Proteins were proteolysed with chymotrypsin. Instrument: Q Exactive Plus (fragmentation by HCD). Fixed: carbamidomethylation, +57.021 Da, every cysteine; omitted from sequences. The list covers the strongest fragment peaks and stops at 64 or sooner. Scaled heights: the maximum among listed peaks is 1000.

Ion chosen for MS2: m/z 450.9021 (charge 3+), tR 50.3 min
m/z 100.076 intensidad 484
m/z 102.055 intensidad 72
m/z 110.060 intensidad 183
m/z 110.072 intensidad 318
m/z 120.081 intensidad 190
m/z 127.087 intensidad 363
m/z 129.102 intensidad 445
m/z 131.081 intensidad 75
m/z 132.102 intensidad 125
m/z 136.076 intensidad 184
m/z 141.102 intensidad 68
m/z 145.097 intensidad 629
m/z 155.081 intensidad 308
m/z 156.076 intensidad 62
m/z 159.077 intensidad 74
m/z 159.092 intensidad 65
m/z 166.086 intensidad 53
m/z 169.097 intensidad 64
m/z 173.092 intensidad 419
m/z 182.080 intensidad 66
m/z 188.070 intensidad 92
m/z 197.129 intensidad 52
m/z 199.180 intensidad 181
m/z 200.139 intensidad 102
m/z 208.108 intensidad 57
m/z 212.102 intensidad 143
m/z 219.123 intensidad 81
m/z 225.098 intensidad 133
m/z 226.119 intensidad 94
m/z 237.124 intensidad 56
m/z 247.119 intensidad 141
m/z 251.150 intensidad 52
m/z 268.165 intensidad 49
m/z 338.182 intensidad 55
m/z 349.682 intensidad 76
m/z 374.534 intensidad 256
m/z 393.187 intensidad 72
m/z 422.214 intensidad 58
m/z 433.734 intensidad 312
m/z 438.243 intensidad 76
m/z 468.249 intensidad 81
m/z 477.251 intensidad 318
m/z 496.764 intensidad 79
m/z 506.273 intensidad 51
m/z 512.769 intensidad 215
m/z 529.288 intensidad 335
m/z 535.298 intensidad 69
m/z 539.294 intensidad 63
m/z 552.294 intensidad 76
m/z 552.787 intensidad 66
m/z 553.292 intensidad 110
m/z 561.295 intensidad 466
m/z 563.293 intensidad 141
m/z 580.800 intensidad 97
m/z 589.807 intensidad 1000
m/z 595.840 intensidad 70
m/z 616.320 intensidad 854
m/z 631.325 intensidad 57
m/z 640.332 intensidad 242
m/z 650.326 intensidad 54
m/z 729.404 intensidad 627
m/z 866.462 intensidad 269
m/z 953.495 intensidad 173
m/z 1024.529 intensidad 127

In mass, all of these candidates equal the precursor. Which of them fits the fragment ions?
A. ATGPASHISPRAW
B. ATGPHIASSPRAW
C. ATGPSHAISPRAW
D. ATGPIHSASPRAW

Choose A, ATGPASHISPRAW. Count of matched b and y ions: 13 for A, 8 for B, 9 for C and 8 for D.

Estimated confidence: high
Peak assignments: 589.807 (y11^2); 616.320 (y5); 145.097 (a2); 729.404 (y6); 561.295 (y10^2); 173.092 (b2); 529.288 (y4); 477.251 (y8^2); 110.072 (imm(H)); 433.734 (y7^2); 155.081 (b2-H2O); 866.462 (y7); 374.534 (y10^3); 640.332 (y12^2); 512.769 (y9^2); 953.495 (y8); 212.102 (b3-H2O); 225.098 (SH internal); 1024.529 (y9); 580.800 (y11-H2O^2); 226.119 (GPA internal); 468.249 (y8-H2O^2); 552.294 (y10-H2O^2); 131.081 (TG-CO internal); 159.077 (TG internal); 393.187 (PASH internal); 141.102 (PA-CO internal); 552.787 (y10-NH3^2); 159.092 (imm(W)); 169.097 (PA internal); 208.108 (y3-NH3^2); 631.325 (y12-H2O^2); 338.182 (SHI internal); 251.150 (HI internal); 506.273 (PASHI internal)